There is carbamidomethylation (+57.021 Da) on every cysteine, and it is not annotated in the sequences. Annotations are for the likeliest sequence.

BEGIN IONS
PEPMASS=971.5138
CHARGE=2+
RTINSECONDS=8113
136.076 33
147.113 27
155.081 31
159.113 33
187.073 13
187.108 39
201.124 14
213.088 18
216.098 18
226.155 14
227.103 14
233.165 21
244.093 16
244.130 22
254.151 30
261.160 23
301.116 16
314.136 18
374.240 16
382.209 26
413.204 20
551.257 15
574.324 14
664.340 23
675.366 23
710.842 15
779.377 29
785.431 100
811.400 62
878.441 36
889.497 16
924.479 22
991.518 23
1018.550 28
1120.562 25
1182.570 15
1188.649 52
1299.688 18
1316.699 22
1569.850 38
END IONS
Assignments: y1 at 147.113; int(PG) at 155.081; a2 at 159.113; int(GE) at 187.073; b2 at 187.108; int(EN-CO) at 216.098; int(EP) at 227.103; int(EN) at 244.093; b3 at 244.130; int(PGV) at 254.151; y3 at 374.240; int(PGVQ) at 382.209; y5 at 574.324; y6 at 675.366; y15++ at 785.431; b9 at 811.400; y8 at 889.497; b10 at 924.479; y9 at 1018.550; y11 at 1188.649; y12-NH3 at 1299.688; y12 at 1316.699; y15 at 1569.850
Candidates, best first:
* SVGEPGVQGLETLTAENLK (0.99)
Molecular formula: C83H140N22O31; Monoisotopic mass: 1941.0055 Da; Bonds covered: 12 of 18; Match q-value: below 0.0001; From protein: Aspartate dehydrogenase domain-containing protein (CELE_F17C8.9, C0P278); Location: 38-56; Taxon: Caenorhabditis elegans; Measured neutral mass: 1941.013 Da; Order not fixed by the main ion series: S1-V2, P5-V7, T12-L13, A15-E16, N17-L18

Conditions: The study covers Caenorhabditis elegans and Homo sapiens. Proteins were cut into peptides with trypsin. Instrument = Q Exactive HF; fragmentation = HCD.